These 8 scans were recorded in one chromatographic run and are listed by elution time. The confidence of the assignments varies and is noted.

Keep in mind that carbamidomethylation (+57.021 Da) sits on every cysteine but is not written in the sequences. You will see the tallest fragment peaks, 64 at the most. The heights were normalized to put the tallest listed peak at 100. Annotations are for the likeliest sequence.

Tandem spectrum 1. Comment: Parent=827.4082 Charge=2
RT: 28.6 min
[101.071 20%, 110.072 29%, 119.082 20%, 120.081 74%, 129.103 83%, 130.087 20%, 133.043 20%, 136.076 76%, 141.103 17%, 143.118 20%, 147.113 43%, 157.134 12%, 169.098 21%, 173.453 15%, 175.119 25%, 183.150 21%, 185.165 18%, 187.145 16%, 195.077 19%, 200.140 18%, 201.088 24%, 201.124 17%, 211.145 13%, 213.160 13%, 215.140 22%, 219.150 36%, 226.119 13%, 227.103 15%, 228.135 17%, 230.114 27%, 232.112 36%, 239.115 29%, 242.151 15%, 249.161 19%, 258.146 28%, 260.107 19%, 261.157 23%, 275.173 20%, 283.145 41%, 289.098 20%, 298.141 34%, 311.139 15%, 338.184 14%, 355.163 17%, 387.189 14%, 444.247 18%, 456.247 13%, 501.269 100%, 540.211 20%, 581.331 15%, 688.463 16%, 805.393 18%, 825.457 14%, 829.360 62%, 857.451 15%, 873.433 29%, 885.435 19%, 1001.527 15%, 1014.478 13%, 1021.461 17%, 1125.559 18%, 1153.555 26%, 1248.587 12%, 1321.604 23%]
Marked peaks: 147.113: y1 +K, 275.173: y2 +Q, 501.269: y4 +PE, 873.433: y8, 1001.527: y9 +K, 311.139: b2 +FY, 540.211: b4 +ND, 1153.555: b10, 129.103: y1-H2O, 130.087: y1-NH3, 258.146: y2-NH3, 387.189: y3-NH3, 283.145: a2, 1125.559: a10, 355.163: PEQ internal, 101.071: imm Q, 120.081: imm F, 136.076: imm Y
Candidate: FYNDLKGVTDPEQK (0.99)
Mods: none
Precursor error: -1.7 ppm
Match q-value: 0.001

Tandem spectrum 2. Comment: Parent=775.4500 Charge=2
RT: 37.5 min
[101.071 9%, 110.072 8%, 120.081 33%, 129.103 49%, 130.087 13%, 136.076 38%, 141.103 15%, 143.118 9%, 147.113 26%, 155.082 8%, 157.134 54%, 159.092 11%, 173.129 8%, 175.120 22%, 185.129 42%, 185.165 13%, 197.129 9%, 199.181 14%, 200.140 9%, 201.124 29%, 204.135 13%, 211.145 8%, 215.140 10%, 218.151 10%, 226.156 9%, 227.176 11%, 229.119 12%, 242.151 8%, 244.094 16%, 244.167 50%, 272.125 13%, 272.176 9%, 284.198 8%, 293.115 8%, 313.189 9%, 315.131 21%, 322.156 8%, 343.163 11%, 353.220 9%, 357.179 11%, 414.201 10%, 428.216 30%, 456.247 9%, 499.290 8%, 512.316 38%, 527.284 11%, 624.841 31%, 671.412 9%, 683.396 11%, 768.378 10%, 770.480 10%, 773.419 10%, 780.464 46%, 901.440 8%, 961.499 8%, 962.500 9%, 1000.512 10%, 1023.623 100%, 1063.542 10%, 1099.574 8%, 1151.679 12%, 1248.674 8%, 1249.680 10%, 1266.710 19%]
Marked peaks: 147.113: y1 +K, 244.167: y2 +P, 671.412: y6, 770.480: y7 +V, 1023.623: y10 +PGV, 512.316: y10++, 1151.679: y12 +GA, 1266.710: y13 +D, 683.396: y14++ +V, 185.129: b2 +AL, 284.198: b3 +V, 456.247: b5 +DG, 527.284: b6 +A, 129.103: y1-H2O, 130.087: y1-NH3, 226.156: y2-H2O, 1249.680: y13-NH3, 157.134: a2, 499.290: a6, 155.082: PG internal, 211.145: LP internal, 244.094: DGA internal, 272.125: VDG internal, 343.163: VDGA internal, 353.220: PGVV internal
Candidate: ALVDGAPGVVKEGLPK (0.99)
Mods: none
Precursor error: -1.4 ppm
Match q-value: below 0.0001

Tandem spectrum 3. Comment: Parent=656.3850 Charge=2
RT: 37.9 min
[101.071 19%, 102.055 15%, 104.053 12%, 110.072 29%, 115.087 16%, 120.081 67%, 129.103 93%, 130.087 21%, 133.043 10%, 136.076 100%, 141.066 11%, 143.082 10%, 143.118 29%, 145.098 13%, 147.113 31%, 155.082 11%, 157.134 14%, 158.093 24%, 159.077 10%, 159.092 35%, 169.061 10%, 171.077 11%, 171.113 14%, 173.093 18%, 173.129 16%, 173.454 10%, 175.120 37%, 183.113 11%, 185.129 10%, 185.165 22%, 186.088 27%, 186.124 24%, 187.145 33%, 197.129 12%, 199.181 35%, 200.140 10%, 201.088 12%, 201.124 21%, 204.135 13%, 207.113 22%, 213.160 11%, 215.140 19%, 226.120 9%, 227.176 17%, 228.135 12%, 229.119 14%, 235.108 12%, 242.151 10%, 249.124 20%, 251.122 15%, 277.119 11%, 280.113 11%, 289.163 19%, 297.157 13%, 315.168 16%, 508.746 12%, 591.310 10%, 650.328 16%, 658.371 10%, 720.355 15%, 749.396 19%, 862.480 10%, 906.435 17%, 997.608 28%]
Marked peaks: 175.120: y1 +R, 997.608: y9, 186.124: b2 +GK, 315.168: b3 +E, 158.093: y1-NH3, 297.157: b3-H2O, 102.055: imm E
Candidate: GKEPTVDALLIR (0.90)
Mods: none
Precursor error: -0.3 ppm
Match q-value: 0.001

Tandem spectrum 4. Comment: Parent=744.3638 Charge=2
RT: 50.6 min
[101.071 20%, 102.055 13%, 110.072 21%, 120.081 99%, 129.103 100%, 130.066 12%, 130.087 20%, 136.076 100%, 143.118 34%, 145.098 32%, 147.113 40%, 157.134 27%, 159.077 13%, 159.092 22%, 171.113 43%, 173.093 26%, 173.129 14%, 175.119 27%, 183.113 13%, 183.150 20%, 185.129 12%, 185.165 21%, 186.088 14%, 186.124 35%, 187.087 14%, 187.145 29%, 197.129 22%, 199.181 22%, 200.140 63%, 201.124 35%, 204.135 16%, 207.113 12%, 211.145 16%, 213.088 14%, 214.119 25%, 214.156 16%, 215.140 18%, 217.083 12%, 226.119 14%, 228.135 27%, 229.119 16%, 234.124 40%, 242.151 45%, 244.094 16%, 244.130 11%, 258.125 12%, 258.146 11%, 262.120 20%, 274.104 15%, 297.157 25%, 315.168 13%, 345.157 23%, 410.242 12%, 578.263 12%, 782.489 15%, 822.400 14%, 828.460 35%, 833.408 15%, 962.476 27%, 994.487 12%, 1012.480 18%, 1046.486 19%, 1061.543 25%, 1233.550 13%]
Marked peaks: 147.113: y1 +K, 1012.480: y8, 262.120: b2 +NF, 129.103: y1-H2O, 130.087: y1-NH3, 258.146: y2-H2O, 345.157: b3-H2O, 234.124: a2, 297.157: ISN-H2O internal, 315.168: ISN internal, 101.071: imm Q, 102.055: imm E, 120.081: imm F, 136.076: imm Y
Candidate: NFTISNYQLMEK (0.90)
Mods: none
Precursor error: +0.3 ppm
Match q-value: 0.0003

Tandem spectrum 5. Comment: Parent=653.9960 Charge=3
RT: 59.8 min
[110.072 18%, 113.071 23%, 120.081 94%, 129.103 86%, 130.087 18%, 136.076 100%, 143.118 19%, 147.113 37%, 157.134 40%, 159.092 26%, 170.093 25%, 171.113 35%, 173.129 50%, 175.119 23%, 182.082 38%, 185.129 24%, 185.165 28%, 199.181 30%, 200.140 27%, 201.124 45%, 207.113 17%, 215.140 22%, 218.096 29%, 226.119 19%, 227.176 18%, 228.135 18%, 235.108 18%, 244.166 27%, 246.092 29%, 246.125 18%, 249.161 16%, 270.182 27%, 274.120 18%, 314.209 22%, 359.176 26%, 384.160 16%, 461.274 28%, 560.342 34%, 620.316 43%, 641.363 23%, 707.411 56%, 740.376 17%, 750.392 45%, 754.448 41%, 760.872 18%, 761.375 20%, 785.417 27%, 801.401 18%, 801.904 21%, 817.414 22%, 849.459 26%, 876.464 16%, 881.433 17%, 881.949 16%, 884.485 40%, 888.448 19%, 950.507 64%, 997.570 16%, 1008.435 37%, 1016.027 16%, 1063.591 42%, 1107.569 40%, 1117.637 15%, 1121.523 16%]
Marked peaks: 147.113: y1 +K, 740.376: y6, 760.872: y13++, 817.414: y14++ +L, 620.316: y16+++ +PQ, 129.103: y1-H2O, 130.087: y1-NH3, 200.140: y2-H2O, 201.124: y2-NH3, 171.113: a2, 110.072: imm H, 120.081: imm F, 761.375: y13++ M+1
Candidate: TPQLCAVALEHFNNFAK (0.90)
Mods: only the fixed ones
Precursor error: -0.6 ppm
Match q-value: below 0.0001

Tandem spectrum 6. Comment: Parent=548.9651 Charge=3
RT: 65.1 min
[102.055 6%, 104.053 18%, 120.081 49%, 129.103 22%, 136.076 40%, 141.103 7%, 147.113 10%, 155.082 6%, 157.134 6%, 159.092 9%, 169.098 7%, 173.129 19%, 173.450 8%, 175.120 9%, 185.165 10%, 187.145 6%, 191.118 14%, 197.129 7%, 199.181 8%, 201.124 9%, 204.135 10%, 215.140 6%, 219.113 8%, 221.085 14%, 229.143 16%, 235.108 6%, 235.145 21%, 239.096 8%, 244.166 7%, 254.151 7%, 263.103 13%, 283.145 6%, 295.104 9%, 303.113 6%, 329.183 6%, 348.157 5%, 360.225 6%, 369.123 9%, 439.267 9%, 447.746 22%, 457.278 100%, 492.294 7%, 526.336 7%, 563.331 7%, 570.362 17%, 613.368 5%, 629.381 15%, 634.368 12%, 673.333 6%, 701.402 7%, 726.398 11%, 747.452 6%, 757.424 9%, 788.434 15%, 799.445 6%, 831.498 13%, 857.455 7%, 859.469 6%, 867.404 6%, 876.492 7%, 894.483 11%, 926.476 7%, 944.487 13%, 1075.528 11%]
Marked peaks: 147.113: y1 +K, 204.135: y2 +G, 360.225: y4 +GV, 457.278: y5 +P, 229.143: y5++, 570.362: y6 +I, 701.402: y7 +M, 788.434: y8 +S, 859.469: y9 +A, 757.424: y15++, 303.113: b3 +MGN, 673.333: b6 +IKE, 857.455: b8 +LA, 944.487: b9 +S, 1075.528: b10 +M, 129.103: y1-H2O, 926.476: b9-H2O, 254.151: PGV internal, 102.055: imm E, 104.053: imm M
Candidate: MGNIKELASMIPGVGK (0.90); alternatively MGNLKELASMIPGVGK (0.10)
I/L variants: identical fragment masses.
Mods: none
Precursor error: -0.3 ppm

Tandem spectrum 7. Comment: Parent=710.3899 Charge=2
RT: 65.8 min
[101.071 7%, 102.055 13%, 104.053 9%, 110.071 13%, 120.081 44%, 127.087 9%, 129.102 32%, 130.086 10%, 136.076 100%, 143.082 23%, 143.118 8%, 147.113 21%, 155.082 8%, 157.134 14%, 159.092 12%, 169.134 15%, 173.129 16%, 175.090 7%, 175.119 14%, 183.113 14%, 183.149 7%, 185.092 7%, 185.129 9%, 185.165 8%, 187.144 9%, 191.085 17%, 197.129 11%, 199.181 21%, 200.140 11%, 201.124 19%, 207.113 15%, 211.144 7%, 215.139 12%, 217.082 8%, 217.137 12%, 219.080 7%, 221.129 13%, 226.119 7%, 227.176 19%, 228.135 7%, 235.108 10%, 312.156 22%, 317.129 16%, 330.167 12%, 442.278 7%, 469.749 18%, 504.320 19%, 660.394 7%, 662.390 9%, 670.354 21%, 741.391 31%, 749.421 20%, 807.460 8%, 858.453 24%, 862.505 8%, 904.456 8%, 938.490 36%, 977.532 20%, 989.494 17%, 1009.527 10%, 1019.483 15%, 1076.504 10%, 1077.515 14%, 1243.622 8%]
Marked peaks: 147.113: y1 +K, 504.320: y4 +PFL, 662.390: y6 +GT, 749.421: y7 +S, 862.505: y8 +L, 977.532: y9 +D, 201.124: b2 +LS, 330.167: b3 +E, 129.102: y1-H2O, 130.086: y1-NH3, 183.113: b2-H2O, 312.156: b3-H2O, 173.129: a2, 102.055: imm E, 120.081: imm F
Candidate: LSEIDLSGTPFLK (0.99)
Mods: none
Precursor error: -0.3 ppm
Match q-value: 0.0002
Probably co-isolated: AIREAEAYDGPSLIIAYAPCINHGIK, 4+, precursor 711.37. Ions: 185.129: b2, 670.354: b6, 741.391: b7, 904.456: b8, 938.490: y8, 1009.527: y9, 1019.483: b9, 1076.504: b10, 1243.622: y11

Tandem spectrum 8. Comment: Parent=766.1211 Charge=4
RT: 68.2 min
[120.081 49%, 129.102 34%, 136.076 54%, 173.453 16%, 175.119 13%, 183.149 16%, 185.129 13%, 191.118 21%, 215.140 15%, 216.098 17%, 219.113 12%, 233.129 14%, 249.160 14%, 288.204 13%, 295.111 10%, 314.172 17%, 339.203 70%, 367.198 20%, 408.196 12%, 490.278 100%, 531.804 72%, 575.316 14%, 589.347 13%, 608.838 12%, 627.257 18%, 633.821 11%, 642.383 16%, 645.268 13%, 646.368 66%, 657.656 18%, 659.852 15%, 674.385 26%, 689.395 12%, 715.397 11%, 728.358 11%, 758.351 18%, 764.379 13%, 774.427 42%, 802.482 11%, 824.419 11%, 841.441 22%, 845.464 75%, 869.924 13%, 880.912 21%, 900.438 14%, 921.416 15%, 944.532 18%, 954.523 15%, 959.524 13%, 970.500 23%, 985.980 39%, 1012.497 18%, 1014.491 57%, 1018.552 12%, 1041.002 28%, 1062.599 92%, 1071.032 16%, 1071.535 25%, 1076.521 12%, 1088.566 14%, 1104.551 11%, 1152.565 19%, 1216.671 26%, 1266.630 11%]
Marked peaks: 880.912: y15++, 985.980: y17++ +PL, 657.656: y17+++, 1014.491: y18++ +G, 1071.032: y19++ +I, 1152.565: y20++ +Y, 645.268: b6, 758.351: b7 +I, 921.416: b8 +Y, 129.102: y1-H2O, 627.257: b6-H2O, 215.140: a2, 120.081: imm F, 136.076: imm Y, 1071.535: y19++ M+1
Candidate: EIGCNAIYIGPLFESVGHGYETTDYKK (0.60); alternatively other (0.40)

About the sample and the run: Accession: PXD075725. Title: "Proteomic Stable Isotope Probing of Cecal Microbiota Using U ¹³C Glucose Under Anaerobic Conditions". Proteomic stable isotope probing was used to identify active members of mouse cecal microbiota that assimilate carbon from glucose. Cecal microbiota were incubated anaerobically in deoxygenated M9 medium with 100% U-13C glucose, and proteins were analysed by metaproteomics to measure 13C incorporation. Recorded for this sample: organism: mouse cecal microbiota; treatment: 100% U-13C glucose labelling; medium: deoxygenated M9 medium with 0.3 g/L sodium thioglycolate; setting: anaerobic incubation. Peptides were generated by digestion with trypsin. How were the spectra acquired? On Orbitrap Fusion Lumos, using HCD.